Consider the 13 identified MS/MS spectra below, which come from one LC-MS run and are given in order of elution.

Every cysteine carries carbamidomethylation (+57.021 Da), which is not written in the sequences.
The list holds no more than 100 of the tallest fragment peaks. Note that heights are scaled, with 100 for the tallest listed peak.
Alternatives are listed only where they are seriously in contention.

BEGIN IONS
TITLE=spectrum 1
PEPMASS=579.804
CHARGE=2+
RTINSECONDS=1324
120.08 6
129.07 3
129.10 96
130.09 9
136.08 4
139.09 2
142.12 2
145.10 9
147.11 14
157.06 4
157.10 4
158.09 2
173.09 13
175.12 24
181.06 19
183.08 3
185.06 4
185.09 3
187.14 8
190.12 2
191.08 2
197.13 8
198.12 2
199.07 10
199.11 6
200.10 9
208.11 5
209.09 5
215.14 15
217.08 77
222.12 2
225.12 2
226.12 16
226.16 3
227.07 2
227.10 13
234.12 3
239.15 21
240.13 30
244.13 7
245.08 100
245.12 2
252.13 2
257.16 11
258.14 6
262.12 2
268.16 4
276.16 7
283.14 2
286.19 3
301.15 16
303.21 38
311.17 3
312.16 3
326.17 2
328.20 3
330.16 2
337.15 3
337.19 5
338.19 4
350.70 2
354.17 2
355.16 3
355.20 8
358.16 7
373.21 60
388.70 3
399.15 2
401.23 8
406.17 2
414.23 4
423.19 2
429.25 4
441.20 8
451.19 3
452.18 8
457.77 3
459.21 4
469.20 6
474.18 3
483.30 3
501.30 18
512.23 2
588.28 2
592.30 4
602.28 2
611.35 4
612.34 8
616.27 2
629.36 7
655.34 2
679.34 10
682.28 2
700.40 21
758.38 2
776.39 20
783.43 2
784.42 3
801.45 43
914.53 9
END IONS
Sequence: DEITAQKPEK
How sure: 0.99
Assigned peaks:
- 129.10: y1-H2O
- 130.09: y1-NH3
- 145.10: internal TA-CO
- 147.11: y1
- 173.09: internal TA
- 187.14: internal IT-CO
- 197.13: internal IT-H2O
- 199.11: internal PE-CO
- 200.10: internal AQ
- 209.09: internal PE-H2O
- 215.14: internal IT
- 217.08: a2
- 226.16: internal KP
- 227.07: b2-H2O
- 227.10: internal PE
- 245.08: b2
- 257.16: internal QK
- 258.14: y2-H2O
- 276.16: y2
- 283.14: internal TAQ-H2O
- 301.15: internal TAQ
- 328.20: internal AQK
- 330.16: a3
- 350.70: y6++
- 355.20: y3-H2O
- 358.16: b3
- 373.21: y3
- 401.23: y7++
- 414.23: internal ITAQ
- 429.25: internal TAQK
- 441.20: b4-H2O
- 457.77: y8++
- 459.21: b4
- 501.30: y4
- 512.23: b5-H2O
- 611.35: y5-H2O
- 612.34: y5-NH3
- 629.36: y5
- 700.40: y6
- 783.43: y7-H2O
- 784.42: y7-NH3
- 801.45: y7
- 914.53: y8

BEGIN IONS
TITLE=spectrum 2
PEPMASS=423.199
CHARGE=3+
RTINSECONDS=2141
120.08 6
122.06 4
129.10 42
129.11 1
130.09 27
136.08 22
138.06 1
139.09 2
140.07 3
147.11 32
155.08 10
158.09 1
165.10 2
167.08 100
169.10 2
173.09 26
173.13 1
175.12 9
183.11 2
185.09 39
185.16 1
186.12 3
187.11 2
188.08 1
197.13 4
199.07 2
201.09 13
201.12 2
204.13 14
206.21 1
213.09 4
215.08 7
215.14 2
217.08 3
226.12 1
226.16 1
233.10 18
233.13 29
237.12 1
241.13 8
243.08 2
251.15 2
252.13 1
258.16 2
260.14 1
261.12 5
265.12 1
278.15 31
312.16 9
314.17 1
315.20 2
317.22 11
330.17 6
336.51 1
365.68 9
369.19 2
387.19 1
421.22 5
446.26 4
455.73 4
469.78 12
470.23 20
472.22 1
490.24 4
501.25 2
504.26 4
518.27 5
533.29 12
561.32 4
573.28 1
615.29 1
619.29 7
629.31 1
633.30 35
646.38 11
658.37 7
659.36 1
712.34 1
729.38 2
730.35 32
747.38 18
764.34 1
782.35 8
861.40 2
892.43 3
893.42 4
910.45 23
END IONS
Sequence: EMPYTRPDMK
How sure: 0.99
Assigned peaks:
- 129.10: y1-H2O
- 130.09: y1-NH3
- 136.08: imm(Y)
- 147.11: y1
- 233.10: a2
- 243.08: b2-H2O
- 260.14: y2-H2O
- 261.12: y2-NH3
- 278.15: y2
- 336.51: y8+++
- 365.68: y6-NH3++
- 421.22: internal YTR
- 455.73: y7++
- 470.23: internal TRPD
- 472.22: y4-H2O
- 490.24: y4
- 504.26: y8++
- 518.27: internal PYTR
- 629.31: y5-NH3
- 729.38: y6-H2O
- 730.35: y6-NH3
- 747.38: y6
- 892.43: y7-H2O
- 893.42: y7-NH3
- 910.45: y7

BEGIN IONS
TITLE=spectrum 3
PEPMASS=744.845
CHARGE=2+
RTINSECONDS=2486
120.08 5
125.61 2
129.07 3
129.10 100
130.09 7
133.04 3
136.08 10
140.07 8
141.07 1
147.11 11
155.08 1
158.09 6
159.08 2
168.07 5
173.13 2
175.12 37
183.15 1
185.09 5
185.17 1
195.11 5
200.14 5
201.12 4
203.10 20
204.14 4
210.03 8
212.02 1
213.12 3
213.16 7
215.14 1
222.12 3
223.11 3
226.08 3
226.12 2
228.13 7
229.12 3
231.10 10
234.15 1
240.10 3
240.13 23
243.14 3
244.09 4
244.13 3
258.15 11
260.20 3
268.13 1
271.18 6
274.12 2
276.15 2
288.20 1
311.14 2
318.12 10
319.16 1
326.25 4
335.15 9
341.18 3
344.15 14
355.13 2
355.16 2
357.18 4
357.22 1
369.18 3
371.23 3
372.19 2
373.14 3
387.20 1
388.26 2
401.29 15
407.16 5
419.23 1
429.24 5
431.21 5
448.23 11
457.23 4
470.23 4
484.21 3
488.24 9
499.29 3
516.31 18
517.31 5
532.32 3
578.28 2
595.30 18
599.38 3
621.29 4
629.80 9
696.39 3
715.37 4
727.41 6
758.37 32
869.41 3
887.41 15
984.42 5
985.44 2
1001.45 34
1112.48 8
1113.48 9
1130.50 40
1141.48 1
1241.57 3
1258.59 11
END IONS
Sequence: TEKENEYFLCR
How sure: 0.99
Assigned peaks:
- 120.08: imm(F)
- 133.04: imm(C(cam))
- 136.08: imm(Y)
- 158.09: y1-NH3
- 175.12: y1
- 203.10: a2
- 226.08: internal EN-H2O
- 231.10: b2
- 240.13: internal EK-H2O
- 244.09: internal EN
- 258.15: internal EK
- 274.12: internal LC
- 311.14: internal YF
- 318.12: y2-NH3
- 335.15: y2
- 341.18: b3-H2O
- 355.13: internal ENE-H2O
- 372.19: internal KEN
- 373.14: internal ENE
- 407.16: internal NEY
- 431.21: y3-NH3
- 448.23: y3
- 470.23: b4-H2O
- 488.24: b4
- 578.28: y4-NH3
- 595.30: y4
- 621.29: y9-NH3++
- 629.80: y9++
- 758.37: y5
- 869.41: y6-H2O
- 887.41: y6
- 984.42: y7-NH3
- 1001.45: y7
- 1112.48: y8-H2O
- 1113.48: y8-H2O iso1
- 1130.50: y8
- 1241.57: y9-NH3
- 1258.59: y9

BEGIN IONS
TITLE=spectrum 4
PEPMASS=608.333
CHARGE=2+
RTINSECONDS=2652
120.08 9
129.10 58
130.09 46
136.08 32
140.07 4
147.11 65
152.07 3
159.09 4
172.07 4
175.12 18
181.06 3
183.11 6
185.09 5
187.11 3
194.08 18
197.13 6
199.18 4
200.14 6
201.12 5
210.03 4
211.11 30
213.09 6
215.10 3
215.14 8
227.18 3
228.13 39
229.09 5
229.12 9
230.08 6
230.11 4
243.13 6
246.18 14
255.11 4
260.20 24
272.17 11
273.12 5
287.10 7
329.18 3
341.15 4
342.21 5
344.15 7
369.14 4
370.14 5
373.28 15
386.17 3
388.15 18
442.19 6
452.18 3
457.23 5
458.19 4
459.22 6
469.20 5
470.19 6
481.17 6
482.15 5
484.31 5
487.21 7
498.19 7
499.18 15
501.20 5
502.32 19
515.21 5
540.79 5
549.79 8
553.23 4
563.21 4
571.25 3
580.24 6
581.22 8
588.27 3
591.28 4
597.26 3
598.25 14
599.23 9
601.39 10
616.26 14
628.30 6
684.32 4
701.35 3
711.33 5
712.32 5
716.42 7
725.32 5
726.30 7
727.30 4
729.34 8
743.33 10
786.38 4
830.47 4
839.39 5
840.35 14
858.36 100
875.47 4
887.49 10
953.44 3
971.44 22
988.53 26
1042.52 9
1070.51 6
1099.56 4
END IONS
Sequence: VQTGNDVEIIK
How sure: 0.99
Assigned peaks:
- 129.10: y1-H2O
- 130.09: y1-NH3
- 147.11: y1
- 200.14: a2
- 211.11: b2-NH3
- 228.13: b2
- 255.11: internal TGN-H2O
- 260.20: y2
- 273.12: internal TGN
- 287.10: internal GND
- 329.18: b3
- 342.21: internal VEI
- 344.15: internal DVE
- 373.28: y3
- 386.17: internal GNDV
- 388.15: internal TGND
- 457.23: internal DVEI
- 458.19: internal NDVE
- 484.31: y4-H2O
- 502.32: y4
- 549.79: y10-H2O++
- 597.26: b6-H2O
- 598.25: b6-NH3
- 601.39: y5
- 716.42: y6
- 830.47: y7
- 887.49: y8
- 988.53: y9
- 1099.56: y10-NH3

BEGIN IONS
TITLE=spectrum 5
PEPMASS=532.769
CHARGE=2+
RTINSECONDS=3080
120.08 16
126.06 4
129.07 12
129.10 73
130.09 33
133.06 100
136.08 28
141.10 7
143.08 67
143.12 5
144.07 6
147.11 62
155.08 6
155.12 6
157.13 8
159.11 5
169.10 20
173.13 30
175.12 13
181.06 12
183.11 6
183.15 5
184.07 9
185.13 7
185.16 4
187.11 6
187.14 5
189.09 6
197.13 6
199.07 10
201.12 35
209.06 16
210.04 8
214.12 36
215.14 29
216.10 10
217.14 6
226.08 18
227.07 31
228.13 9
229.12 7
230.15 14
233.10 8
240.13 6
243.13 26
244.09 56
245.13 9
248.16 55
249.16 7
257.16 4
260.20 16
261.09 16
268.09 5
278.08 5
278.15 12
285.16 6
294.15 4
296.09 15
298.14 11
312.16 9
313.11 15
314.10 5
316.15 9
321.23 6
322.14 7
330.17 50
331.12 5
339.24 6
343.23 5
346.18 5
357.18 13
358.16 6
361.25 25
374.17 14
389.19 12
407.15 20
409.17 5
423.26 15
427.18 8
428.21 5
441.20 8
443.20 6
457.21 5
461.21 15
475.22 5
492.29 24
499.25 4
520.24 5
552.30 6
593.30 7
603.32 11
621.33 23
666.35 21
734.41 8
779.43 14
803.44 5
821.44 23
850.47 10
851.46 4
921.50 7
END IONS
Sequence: DQSIEMLTK
How sure: 0.99
Assigned peaks:
- 129.10: y1-H2O
- 130.09: y1-NH3
- 147.11: y1
- 216.10: a2
- 226.08: b2-H2O
- 227.07: b2-NH3
- 230.15: y2-H2O
- 244.09: b2
- 248.16: y2
- 312.16: internal SIE-H2O
- 313.11: b3-H2O
- 314.10: b3-NH3
- 330.17: internal SIE
- 331.12: b3
- 343.23: y3-H2O
- 346.18: internal MLT
- 361.25: y3
- 374.17: internal IEM
- 427.18: b4-NH3
- 461.21: internal SIEM
- 475.22: internal EMLT
- 492.29: y4
- 603.32: y5-H2O
- 621.33: y5
- 734.41: y6
- 803.44: y7-H2O
- 821.44: y7
Likely co-fragmented peptide: AAAAINEYLK, 2+, precursor 532.29. Ions: b2 143.08, b3 214.12, y2 260.20, b4 285.16, y3 423.26, y4 552.30, y5 666.35, y6 779.43, y7 850.47, y8 921.50

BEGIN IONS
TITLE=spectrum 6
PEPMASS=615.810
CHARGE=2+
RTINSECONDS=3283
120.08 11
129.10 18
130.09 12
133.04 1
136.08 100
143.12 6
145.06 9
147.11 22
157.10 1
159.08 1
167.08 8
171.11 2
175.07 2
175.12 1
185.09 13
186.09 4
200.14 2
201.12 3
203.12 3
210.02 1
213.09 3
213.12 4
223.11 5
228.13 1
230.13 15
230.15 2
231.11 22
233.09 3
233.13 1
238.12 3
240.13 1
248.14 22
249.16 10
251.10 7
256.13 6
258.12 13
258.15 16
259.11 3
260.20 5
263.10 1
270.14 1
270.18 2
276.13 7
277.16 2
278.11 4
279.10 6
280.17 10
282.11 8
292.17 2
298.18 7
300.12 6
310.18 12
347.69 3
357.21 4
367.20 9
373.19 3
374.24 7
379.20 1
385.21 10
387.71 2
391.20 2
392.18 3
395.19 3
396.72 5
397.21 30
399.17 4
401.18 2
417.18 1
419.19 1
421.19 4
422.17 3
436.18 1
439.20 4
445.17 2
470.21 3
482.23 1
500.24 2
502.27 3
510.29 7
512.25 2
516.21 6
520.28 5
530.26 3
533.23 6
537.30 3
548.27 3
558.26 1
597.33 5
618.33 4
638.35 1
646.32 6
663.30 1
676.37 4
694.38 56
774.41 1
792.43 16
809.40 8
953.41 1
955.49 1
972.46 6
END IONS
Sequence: QFYPGTYNLK
How sure: 0.99
Assigned peaks:
- 120.08: imm(F)
- 129.10: y1-H2O
- 130.09: y1-NH3
- 136.08: imm(Y)
- 147.11: y1
- 238.12: internal PGT-H2O
- 248.14: a2
- 256.13: internal PGT
- 258.12: b2-H2O
- 259.11: b2-NH3
- 260.20: y2
- 276.13: b2
- 357.21: y3-NH3
- 374.24: y3
- 387.71: y7-H2O++
- 391.20: internal YNL
- 396.72: y7++
- 419.19: internal YPGT
- 421.19: b3-H2O
- 422.17: b3-NH3
- 436.18: internal GTYN
- 439.20: b3
- 520.28: y4-NH3
- 533.23: internal PGTYN
- 537.30: y4
- 638.35: y5
- 646.32: internal PGTYNL
- 774.41: y7-H2O
- 792.43: y7
- 953.41: b8-H2O
- 955.49: y8

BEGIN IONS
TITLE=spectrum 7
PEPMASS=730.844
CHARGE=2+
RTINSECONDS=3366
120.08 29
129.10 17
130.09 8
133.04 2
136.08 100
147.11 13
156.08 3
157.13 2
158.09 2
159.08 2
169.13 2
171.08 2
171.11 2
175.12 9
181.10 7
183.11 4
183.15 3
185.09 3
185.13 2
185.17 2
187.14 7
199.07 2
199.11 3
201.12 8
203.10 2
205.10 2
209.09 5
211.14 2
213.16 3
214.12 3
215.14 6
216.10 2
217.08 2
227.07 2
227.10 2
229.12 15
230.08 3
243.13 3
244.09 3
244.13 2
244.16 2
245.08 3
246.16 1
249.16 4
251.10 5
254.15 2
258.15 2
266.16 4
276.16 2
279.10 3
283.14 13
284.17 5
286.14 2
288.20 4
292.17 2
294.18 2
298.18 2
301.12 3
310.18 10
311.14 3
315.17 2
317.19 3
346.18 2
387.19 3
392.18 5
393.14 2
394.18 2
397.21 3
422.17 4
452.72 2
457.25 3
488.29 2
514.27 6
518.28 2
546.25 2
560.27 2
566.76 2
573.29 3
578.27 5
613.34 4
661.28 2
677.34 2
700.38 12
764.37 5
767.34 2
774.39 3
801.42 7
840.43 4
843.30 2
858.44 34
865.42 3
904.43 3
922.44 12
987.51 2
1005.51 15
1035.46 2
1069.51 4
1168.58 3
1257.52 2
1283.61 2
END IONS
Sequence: LDYFGTSVNM[Oxidation]AAR
How sure: 0.99
Assigned peaks:
- 120.08: imm(F)
- 136.08: imm(Y)
- 158.09: y1-NH3
- 175.12: y1
- 201.12: a2
- 229.12: b2
- 246.16: y2
- 317.19: y3
- 392.18: b3
- 452.72: y9-H2O++
- 514.27: y5-CH4SO
- 578.27: y5
- 613.34: y6-CH4SO
- 677.34: y6
- 700.38: y7-CH4SO
- 764.37: y7
- 801.42: y8-CH4SO
- 858.44: y9-CH4SO
- 865.42: y8
- 904.43: y9-H2O
- 922.44: y9
- 1005.51: y10-CH4SO
- 1069.51: y10
- 1168.58: y11-CH4SO
- 1283.61: y12-CH4SO

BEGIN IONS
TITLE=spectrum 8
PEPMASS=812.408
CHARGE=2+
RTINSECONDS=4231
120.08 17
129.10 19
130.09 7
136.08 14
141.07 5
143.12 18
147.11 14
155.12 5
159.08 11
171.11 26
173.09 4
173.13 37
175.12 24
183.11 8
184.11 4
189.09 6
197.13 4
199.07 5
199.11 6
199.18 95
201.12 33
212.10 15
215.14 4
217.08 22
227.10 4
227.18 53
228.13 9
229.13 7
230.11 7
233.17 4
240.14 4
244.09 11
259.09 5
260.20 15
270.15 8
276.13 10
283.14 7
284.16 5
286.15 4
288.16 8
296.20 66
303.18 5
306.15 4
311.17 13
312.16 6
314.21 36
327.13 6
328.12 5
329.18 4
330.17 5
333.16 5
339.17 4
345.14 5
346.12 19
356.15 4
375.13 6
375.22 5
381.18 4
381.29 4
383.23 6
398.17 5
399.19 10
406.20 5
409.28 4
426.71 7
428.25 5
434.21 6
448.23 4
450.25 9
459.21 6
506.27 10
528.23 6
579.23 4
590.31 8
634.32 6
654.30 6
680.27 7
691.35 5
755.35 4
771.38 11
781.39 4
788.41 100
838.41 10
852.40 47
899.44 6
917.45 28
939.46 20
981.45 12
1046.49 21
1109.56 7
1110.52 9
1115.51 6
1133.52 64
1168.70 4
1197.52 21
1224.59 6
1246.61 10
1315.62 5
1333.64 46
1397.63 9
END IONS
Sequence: VAGTADGITGFQMDIK
How sure: 0.90
Assigned peaks:
- 120.08: imm(F)
- 129.10: y1-H2O
- 130.09: y1-NH3
- 143.12: a2
- 147.11: y1
- 171.11: b2
- 228.13: b3
- 260.20: y2
- 311.17: b4-H2O
- 329.18: b4
- 375.22: y3
- 506.27: y4
- 634.32: y5
- 781.39: y6
- 838.41: y7
- 939.46: y8
- 1109.56: y10
- 1224.59: y11

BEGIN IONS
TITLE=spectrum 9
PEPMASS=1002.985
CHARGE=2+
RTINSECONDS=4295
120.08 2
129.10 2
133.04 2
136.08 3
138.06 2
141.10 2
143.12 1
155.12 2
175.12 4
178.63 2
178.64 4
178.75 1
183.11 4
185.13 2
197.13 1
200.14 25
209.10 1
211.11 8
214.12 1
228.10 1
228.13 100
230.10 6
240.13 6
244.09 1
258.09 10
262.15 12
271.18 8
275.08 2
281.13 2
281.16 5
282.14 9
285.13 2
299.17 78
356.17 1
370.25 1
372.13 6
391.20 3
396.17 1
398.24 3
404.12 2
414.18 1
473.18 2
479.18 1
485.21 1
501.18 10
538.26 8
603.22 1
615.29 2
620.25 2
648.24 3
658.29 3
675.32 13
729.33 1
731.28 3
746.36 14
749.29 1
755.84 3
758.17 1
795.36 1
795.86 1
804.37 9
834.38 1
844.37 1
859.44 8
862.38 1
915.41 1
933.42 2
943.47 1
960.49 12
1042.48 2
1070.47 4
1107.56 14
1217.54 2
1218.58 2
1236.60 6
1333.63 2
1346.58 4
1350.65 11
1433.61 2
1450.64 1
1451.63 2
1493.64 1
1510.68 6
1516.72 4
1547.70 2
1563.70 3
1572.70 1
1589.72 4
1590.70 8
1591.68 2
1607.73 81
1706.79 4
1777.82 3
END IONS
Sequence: NLAVPCNEFTLAHFESR
How sure: 0.99
Assigned peaks:
- 120.08: imm(F)
- 133.04: imm(C(cam))
- 175.12: y1
- 185.13: internal LA
- 197.13: internal VP
- 200.14: a2
- 209.10: internal AH
- 211.11: b2-NH3
- 228.13: b2
- 230.10: internal PC-CO
- 244.09: internal NE
- 258.09: internal PC
- 262.15: y2
- 271.18: a3
- 275.08: internal CN
- 281.16: b3-H2O
- 282.14: b3-NH3
- 299.17: b3
- 356.17: internal AHF
- 370.25: a4
- 372.13: internal PCN
- 396.17: internal HFE-H2O
- 398.24: b4
- 404.12: internal CNE
- 414.18: internal HFE
- 485.21: internal AHFE
- 501.18: internal PCNE
- 538.26: y4
- 648.24: internal PCNEF
- 658.29: y5-NH3
- 675.32: y5
- 729.33: y6-NH3
- 746.36: y6
- 749.29: internal PCNEFT
- 755.84: y12++
- 795.36: y13-H2O++
- 795.86: y13-NH3++
- 804.37: y13++
- 859.44: y7
- 943.47: y8-NH3
- 960.49: y8
- 1107.56: y9
- 1236.60: y10
- 1350.65: y11
- 1510.68: y12
- 1589.72: y13-H2O
- 1590.70: y13-NH3
- 1607.73: y13
- 1706.79: y14
- 1777.82: y15

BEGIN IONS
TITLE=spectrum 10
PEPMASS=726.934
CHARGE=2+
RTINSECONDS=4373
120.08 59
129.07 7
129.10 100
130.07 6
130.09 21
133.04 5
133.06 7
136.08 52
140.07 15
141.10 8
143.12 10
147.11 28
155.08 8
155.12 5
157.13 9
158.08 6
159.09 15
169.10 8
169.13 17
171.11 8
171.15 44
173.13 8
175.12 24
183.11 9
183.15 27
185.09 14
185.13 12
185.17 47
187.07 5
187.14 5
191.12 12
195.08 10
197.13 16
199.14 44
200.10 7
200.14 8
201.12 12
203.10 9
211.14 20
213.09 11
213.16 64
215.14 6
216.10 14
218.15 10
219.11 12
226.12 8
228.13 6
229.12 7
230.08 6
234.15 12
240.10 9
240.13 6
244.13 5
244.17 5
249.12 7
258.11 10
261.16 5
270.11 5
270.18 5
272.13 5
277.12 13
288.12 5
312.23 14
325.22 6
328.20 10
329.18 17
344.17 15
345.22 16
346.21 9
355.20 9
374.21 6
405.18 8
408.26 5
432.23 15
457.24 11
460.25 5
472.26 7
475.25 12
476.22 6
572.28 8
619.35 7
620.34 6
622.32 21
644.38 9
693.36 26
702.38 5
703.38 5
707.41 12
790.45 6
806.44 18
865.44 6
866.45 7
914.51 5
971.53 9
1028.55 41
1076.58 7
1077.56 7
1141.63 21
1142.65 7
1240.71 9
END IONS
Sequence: VIVIGGGNVAIDVAR
How sure: 0.99
Assigned peaks:
- 175.12: y1
- 185.17: a2
- 213.16: b2
- 228.13: internal IGG
- 270.18: internal VIG
- 312.23: b3
- 328.20: y3-NH3
- 345.22: y3
- 460.25: y4
- 644.38: y6
- 914.51: y9
- 971.53: y10
- 1028.55: y11
- 1141.63: y12
- 1240.71: y13

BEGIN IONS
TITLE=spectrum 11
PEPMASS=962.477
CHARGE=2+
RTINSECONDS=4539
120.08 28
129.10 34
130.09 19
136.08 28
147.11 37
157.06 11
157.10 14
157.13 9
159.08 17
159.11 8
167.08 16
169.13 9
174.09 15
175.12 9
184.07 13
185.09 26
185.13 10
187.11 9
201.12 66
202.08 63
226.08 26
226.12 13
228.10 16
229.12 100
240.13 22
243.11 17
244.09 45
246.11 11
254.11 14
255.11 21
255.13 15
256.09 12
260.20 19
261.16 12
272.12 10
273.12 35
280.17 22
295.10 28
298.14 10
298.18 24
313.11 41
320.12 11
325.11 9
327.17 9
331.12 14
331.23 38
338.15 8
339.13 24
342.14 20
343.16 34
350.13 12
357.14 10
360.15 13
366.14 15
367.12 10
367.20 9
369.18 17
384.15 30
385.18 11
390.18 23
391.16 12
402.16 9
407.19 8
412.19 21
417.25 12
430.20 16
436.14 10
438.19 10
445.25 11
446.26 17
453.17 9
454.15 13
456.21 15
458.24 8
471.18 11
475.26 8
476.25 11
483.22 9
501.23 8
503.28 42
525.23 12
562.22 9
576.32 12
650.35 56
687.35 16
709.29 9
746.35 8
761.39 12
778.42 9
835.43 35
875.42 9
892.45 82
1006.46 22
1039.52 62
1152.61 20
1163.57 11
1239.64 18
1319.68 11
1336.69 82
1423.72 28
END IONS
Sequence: VENSASPSLFGGQFGDALK
How sure: 0.99
Assigned peaks:
- 120.08: imm(F)
- 129.10: y1-H2O
- 130.09: y1-NH3
- 147.11: y1
- 157.10: internal SP-CO
- 157.13: internal AL-CO
- 159.08: internal SA
- 167.08: internal SP-H2O
- 174.09: internal NS-CO
- 184.07: internal NS-H2O
- 185.09: internal SP
- 185.13: internal AL
- 201.12: a2
- 202.08: internal NS
- 226.08: internal EN-H2O
- 228.10: internal SAS-H2O
- 229.12: b2
- 243.11: internal GGQ
- 244.09: internal EN
- 246.11: internal SAS
- 254.11: internal SPS-H2O
- 255.11: internal NSA-H2O
- 260.20: y2
- 261.16: internal LF
- 272.12: internal SPS
- 273.12: internal NSA
- 280.17: internal PSL-H2O
- 298.18: internal PSL
- 313.11: internal ENS-H2O
- 320.12: internal FGD
- 331.12: internal ENS
- 331.23: y3
- 343.16: b3
- 360.15: internal NSAS
- 390.18: internal FGGQ
- 391.16: internal FGDA
- 412.19: b4-H2O
- 430.20: b4
- 445.25: internal PSLF
- 446.26: y4
- 483.22: b5-H2O
- 501.23: b5
- 503.28: y5
- 650.35: y6
- 761.39: y7-NH3
- 778.42: y7
- 835.43: y8
- 875.42: y9-NH3
- 892.45: y9
- 1039.52: y10
- 1152.61: y11
- 1239.64: y12
- 1319.68: y13-NH3
- 1336.69: y13
- 1423.72: y14

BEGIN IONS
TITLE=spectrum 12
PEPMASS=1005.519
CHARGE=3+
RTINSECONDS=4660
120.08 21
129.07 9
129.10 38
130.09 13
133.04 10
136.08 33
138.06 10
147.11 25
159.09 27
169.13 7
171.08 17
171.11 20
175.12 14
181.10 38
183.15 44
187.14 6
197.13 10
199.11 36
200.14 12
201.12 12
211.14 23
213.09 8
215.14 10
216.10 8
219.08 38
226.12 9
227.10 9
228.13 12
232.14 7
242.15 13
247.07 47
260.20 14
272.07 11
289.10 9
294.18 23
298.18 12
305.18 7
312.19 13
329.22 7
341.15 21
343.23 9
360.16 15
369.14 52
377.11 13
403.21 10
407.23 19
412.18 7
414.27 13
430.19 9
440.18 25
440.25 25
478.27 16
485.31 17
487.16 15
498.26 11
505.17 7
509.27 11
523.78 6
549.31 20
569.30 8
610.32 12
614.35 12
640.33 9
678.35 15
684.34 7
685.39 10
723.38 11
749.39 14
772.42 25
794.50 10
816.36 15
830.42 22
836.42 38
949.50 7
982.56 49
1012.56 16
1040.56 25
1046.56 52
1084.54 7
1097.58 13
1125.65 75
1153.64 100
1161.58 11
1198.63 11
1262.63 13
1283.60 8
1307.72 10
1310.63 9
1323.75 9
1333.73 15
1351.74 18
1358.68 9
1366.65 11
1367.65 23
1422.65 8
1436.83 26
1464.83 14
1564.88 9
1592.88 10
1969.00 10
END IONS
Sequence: DMISQVRPIIPTIQCTDPISAEAAM[Oxidation]IK
How sure: 0.99
Assigned peaks:
- 129.10: y1-H2O
- 130.09: y1-NH3
- 133.04: imm(C(cam))
- 147.11: y1
- 219.08: a2
- 247.07: b2
- 260.20: y2
- 294.18: internal IPT-H2O
- 298.18: internal PIS
- 312.19: internal IPT
- 343.23: y3-CH4SO
- 360.16: b3
- 377.11: internal CTD
- 407.23: y3
- 414.27: y4-CH4SO
- 440.25: internal PTIQ
- 478.27: y4
- 485.31: y5-CH4SO
- 498.26: internal PISAE
- 505.17: internal QCTD
- 523.78: y10++
- 549.31: y5
- 614.35: y6-CH4SO
- 678.35: y6
- 685.39: y7-CH4SO
- 749.39: y7
- 772.42: y8-CH4SO
- 830.42: b7
- 836.42: y8
- 949.50: y9
- 982.56: y10-CH4SO
- 1012.56: a9
- 1040.56: b9
- 1046.56: y10
- 1084.54: y20-NH3++
- 1097.58: y11-CH4SO
- 1125.65: a10
- 1153.64: b10
- 1161.58: y11
- 1198.63: y12-CH4SO
- 1262.63: y12
- 1323.75: a12
- 1333.73: b12-H2O
- 1351.74: b12
- 1422.65: y13
- 1436.83: a13
- 1464.83: b13
- 1592.88: b14
- 1969.00: b17

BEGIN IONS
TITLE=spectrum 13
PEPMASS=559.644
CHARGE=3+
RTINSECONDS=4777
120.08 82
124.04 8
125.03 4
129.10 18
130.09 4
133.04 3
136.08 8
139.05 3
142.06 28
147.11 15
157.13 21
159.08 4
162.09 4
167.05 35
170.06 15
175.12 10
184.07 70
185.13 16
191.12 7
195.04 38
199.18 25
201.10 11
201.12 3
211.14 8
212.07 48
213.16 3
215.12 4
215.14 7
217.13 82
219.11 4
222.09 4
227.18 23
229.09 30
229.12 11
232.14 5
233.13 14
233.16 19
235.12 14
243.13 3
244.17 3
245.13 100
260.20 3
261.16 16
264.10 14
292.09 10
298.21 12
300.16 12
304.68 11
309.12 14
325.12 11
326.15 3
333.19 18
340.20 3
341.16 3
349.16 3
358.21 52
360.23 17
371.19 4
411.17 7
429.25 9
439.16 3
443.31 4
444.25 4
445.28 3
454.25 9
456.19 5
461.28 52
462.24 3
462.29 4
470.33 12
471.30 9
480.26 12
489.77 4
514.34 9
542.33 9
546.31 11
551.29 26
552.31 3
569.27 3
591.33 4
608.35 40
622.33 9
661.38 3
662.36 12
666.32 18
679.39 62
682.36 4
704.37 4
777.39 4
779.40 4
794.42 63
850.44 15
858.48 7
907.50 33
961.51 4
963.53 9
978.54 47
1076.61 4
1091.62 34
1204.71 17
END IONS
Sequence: NNPFLLALDAFTGRK
How sure: 0.99
Assigned peaks:
- 120.08: imm(F)
- 129.10: y1-H2O
- 130.09: y1-NH3
- 147.11: y1
- 157.13: internal LA-CO
- 159.08: internal TG
- 185.13: internal LA
- 191.12: internal AF-CO
- 199.18: internal LL-CO
- 201.10: a2
- 201.12: internal LD-CO
- 212.07: b2-NH3
- 217.13: internal PF-CO
- 219.11: internal AF
- 227.18: internal LL
- 229.09: b2
- 229.12: internal LD
- 233.16: internal FL-CO
- 245.13: internal PF
- 261.16: internal FL
- 298.21: internal LLA
- 300.16: internal ALD
- 304.68: y5++
- 309.12: b3-NH3
- 326.15: b3
- 340.20: y6++
- 358.21: internal PFL
- 360.23: y3
- 444.25: y4-NH3
- 445.28: internal FLLA
- 454.25: y8++
- 456.19: b4-NH3
- 461.28: y4
- 471.30: internal PFLL
- 489.77: y9++
- 542.33: internal PFLLA
- 546.31: y10++
- 569.27: b5-NH3
- 591.33: y5-NH3
- 608.35: y5
- 661.38: y6-H2O
- 662.36: y6-NH3
- 679.39: y6
- 682.36: b6-NH3
- 777.39: y7-NH3
- 794.42: y7
- 907.50: y8
- 961.51: y9-NH3
- 978.54: y9
- 1091.62: y10
- 1204.71: y11

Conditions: Taxonomy: Treponema denticola ATCC 35405. Conditions of this sample: strain: ATCC 35405. Digestion of the proteins employed trypsin. Data were collected with HCD fragmentation on Q Exactive.